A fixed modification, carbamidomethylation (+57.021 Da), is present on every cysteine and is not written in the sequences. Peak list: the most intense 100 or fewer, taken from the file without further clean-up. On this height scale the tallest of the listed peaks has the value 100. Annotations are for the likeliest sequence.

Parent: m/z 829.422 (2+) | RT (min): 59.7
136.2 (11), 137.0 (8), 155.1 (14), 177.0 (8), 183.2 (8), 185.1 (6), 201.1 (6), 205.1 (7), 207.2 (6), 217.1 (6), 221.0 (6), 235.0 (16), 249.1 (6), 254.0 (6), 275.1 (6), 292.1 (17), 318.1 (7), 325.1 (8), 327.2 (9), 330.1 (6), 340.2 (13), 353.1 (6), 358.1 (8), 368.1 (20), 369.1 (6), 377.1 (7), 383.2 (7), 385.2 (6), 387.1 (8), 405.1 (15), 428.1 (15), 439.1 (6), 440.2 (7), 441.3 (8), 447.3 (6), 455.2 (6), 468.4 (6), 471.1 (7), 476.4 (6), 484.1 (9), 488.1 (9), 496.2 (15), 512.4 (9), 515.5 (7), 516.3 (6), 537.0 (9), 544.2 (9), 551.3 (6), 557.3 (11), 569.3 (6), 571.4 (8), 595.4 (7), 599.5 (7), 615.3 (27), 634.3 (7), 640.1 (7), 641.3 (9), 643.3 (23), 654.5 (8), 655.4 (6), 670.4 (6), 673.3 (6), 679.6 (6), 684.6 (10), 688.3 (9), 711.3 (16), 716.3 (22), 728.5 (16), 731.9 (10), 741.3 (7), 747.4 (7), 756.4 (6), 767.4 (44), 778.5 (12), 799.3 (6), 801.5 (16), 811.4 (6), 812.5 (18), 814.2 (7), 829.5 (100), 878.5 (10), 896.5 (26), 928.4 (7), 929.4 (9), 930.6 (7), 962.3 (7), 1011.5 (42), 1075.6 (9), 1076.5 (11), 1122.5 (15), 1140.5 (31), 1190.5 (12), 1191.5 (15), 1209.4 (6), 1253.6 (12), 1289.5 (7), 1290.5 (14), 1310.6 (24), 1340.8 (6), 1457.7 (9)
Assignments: 155.1 [y(1)] | 183.2 [b(2)-H2O] | 201.1 [b(2)] | 327.2 [y(3)] | 330.1 [b(3)-H2O] | 377.1 [a(4)] | 387.1 [b(4)-H2O] | 405.1 [b(4)] | 428.1 [y(4)] | 557.3 [y(5)] | 670.4 [y(6)] | 767.4 [y(7)] | 896.5 [y(8)] | 1011.5 [y(9)] | 1140.5 [y(10)] | 1253.6 [y(11)] | 1310.6 [y(12)] | 1457.7 [y(13)]
Top hit: LSFGLEDEPLETATK[Label:13C(6)15N(2)]
Certainty: confident, 99%
Modifications: a heavy SILAC label on K15; Intensity explained: 26%; Cleavages seen: 12 of 14; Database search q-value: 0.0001; From protein: Erlin-2 (ERLIN2, O94905); Residues: 323-337

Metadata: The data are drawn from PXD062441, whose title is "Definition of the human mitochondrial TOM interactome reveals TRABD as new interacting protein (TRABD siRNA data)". The sample derives from Homo sapiens. The proteins underwent trypsin digestion. Spectra were acquired by HCD fragmentation; the instrument was Orbitrap Ascend. Fragments were measured at unit resolution, so match them within 0.5 m/z.